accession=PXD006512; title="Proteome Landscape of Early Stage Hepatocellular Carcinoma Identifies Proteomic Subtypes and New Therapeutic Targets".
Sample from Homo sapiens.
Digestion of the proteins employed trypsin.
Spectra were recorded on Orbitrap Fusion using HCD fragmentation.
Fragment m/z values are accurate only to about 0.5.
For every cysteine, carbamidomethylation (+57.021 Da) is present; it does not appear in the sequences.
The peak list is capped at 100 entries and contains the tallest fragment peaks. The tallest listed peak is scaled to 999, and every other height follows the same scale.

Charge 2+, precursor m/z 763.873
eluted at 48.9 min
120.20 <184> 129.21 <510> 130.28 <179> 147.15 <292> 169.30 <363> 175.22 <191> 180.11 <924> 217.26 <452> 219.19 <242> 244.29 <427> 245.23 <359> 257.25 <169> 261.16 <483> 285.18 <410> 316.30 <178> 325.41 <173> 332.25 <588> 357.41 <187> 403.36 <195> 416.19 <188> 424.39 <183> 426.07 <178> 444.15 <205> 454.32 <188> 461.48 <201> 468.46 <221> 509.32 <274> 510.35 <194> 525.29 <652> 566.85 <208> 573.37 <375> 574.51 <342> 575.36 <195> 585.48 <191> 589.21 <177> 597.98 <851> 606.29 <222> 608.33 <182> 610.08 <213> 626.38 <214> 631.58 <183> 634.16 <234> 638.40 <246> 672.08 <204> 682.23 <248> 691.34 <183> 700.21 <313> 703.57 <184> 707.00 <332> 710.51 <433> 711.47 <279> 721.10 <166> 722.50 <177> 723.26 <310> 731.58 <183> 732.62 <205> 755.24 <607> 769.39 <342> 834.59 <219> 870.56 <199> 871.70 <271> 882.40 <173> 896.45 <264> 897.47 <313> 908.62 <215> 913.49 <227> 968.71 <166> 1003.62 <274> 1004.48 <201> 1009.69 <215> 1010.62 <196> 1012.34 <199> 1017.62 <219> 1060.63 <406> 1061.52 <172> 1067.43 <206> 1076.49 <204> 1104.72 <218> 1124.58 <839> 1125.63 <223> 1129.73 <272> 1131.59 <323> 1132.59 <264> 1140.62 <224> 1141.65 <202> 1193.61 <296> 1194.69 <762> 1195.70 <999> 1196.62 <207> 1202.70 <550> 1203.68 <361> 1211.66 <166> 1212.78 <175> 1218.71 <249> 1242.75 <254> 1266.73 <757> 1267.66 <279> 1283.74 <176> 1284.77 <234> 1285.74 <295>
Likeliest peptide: IM[Oxidation]AAGGLQMIGSM[Oxidation]SK - 0.98
Modifications: oxidation on M2 and oxidation on M13; Chemical formula: C62H111N17O21S3; Monoisotopic mass: 1525.7303 Da; Source protein: Alanine--glyoxylate aminotransferase (AGXT, P21549); Protein positions: 37-51; Protein's organism: Homo sapiens; Precursor neutral mass: 1525.731 Da
Assigned peaks: 129.21 (y1-H2O+); 147.15 (y1+); 261.16 (b2+); 332.25 (b3+); 403.36 (b4+); 525.29 (y5+); 638.40 (y6+); 755.24 (p-H2O++); 769.39 (y7+); 897.47 (y8+); 1067.43 (y10+); 1124.58 (y11+); 1125.63 (y11+ iso1); 1195.70 (y12+); 1196.62 (y12+ iso1); 1266.73 (y13+); 1267.66 (y13+ iso1)